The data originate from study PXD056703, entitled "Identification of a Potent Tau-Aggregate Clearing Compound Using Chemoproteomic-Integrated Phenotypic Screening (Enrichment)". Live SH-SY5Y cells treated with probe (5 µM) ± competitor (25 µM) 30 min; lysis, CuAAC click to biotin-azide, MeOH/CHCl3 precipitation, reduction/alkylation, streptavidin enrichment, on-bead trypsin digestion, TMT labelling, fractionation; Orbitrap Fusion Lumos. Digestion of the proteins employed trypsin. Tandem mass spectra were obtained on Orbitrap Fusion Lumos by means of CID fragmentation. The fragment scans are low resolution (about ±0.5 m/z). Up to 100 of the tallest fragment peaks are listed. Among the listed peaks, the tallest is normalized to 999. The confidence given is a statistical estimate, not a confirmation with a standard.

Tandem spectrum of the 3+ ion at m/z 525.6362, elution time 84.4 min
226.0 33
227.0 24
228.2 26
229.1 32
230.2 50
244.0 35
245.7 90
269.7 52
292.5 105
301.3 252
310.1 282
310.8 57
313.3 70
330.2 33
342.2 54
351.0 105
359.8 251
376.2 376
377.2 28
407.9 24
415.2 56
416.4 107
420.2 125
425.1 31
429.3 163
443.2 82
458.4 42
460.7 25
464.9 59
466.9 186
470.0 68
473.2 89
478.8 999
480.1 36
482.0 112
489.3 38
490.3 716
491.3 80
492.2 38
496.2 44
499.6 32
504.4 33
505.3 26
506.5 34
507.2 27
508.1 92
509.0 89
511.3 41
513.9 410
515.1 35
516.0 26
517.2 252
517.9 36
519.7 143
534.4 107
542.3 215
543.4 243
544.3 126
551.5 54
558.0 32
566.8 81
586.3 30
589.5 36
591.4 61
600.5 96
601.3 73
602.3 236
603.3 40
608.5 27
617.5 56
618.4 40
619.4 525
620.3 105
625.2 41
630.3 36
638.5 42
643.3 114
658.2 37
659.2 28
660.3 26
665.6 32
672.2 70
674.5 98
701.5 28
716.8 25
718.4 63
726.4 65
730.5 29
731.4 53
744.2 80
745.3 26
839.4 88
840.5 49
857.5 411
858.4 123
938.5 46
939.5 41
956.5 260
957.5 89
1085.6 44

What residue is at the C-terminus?
Lysine [K].

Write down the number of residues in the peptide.
13 residues long.

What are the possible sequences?
AGVNTVTTLVENK[TMT6plex], high

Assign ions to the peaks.
376.2 -> y1; 490.3 -> y2; 245.7 -> y2++; 619.4 -> y3; 718.4 -> y4; 359.8 -> y4++; 416.4 -> y5++; 466.9 -> y6++; 517.2 -> y7++; 566.8 -> y8++; 617.5 -> y9++; 674.5 -> y10++; 228.2 -> b3; 342.2 -> b4; 443.2 -> b5; 542.3 -> b6; 643.3 -> b7; 857.5 -> b9; 429.3 -> b9++; 956.5 -> b10; 478.8 -> b10++; 1085.6 -> b11; 543.4 -> b11++; 600.5 -> b12++; 473.2 -> y2-NH3; 602.3 -> y3-NH3; 839.4 -> b9-H2O; 420.2 -> b9-H2O++; 938.5 -> b10-H2O; 534.4 -> b11-H2O++; 519.7 -> precursor-H2O+++; 377.2 -> y1 13C; 491.3 -> y2 13C; 603.3 -> y3-NH3 13C; 620.3 -> y3 13C; 858.4 -> b9 13C; 957.5 -> b10 13C